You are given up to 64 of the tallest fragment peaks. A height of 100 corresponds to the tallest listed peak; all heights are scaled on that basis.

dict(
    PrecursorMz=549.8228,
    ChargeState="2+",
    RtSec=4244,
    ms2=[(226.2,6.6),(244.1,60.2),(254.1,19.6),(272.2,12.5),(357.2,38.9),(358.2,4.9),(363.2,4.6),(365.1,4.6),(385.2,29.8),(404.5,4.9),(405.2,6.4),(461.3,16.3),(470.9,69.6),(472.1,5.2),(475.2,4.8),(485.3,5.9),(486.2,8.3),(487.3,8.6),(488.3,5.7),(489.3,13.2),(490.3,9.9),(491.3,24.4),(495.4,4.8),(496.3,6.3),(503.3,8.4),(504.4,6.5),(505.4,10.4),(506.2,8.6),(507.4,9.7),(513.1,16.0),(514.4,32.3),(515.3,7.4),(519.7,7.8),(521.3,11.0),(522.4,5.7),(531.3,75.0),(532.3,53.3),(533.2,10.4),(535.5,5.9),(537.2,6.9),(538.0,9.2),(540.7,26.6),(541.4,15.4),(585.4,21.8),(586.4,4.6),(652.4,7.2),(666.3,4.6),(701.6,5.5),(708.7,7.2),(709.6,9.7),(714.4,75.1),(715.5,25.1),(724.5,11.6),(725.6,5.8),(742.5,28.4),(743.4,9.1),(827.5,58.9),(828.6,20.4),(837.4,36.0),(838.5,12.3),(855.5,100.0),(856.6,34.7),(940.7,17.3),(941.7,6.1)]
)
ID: ASLLEDLIPK
Match confidence: 0.99
Modified residues: none
Calculated monoisotopic mass: 1097.6332 Da
Precursor error: -2.0 ppm
Order not fixed by the main ion series: A1-S2, D6-L7, P9-K10
Marked peaks: {"357.2": "y3+ +IPK", "585.4": "y5+ +DL", "714.4": "y6+ +E", "827.5": "y7+ +L", "940.7": "y8+ +L", "470.9": "y8++", "272.2": "b3+ +ASL", "385.2": "b4+ +L", "742.5": "b7+ +EDL", "855.5": "b8+ +I", "226.2": "y2-H2O+", "254.1": "b3-H2O+", "496.3": "b5-H2O+", "724.5": "b7-H2O+", "244.1": "y2+ or a3+", "514.4": "b5+ or y9++", "540.7": "prec-H2O++", "358.2": "y3+ isotope", "586.4": "y5+ isotope", "715.5": "y6+ isotope", "725.6": "b7-H2O+ isotope", "743.4": "b7+ isotope", "828.6": "y7+ isotope", "856.6": "b8+ isotope", "941.7": "y8+ isotope"}

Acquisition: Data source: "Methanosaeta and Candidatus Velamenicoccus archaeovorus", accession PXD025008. Experimental condition: run type: fraction series; organism: Methanosaeta and Candidatus Velamenicoccus archaeovorus (enrichment culture); material: cells; medium: methanogenic medium with limonene as carbon source; fraction: gel slice 02. Protease for the digest: trypsin. Instrument and fragmentation method: LTQ Orbitrap Velos, CID. Fragment m/z values are accurate only to about 0.5.